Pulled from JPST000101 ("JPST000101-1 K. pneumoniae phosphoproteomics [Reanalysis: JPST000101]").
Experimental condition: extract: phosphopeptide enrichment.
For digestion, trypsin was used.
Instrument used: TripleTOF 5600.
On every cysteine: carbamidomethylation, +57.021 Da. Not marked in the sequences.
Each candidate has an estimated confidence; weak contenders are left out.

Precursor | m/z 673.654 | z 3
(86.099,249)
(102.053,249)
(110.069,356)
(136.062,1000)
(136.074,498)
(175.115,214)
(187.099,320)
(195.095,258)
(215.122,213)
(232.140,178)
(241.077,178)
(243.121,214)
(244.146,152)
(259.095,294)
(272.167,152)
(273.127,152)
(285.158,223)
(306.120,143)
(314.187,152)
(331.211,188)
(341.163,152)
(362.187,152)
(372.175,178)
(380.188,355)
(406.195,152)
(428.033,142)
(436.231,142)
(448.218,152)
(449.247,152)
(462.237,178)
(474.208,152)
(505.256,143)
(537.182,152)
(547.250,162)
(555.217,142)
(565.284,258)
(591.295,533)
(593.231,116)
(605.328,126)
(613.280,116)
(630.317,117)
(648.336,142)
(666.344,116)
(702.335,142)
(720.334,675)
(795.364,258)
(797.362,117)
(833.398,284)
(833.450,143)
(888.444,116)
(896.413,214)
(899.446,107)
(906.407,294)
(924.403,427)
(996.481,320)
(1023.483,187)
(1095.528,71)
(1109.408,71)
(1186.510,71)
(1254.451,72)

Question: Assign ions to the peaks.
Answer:
immonium L/I 86.099
a1 102.053
immonium H 110.069
immonium Y 136.074
y2 232.140
internal EE 259.095
y3-NH3 314.187
y3 331.211
b3-H2O 362.187
internal LEE 372.175
b3 380.188
internal YLE 406.195
internal LHGQ 436.231
b5 565.284
y5 591.295
y6-H2O 702.335
y6 720.334
b7 795.364
a8 896.413
b8-H2O 906.407
b8 924.403
y8 996.481
b9 1023.483

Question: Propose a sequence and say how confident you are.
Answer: ELHGQTEEVYLEEMVGR
Probability: 99%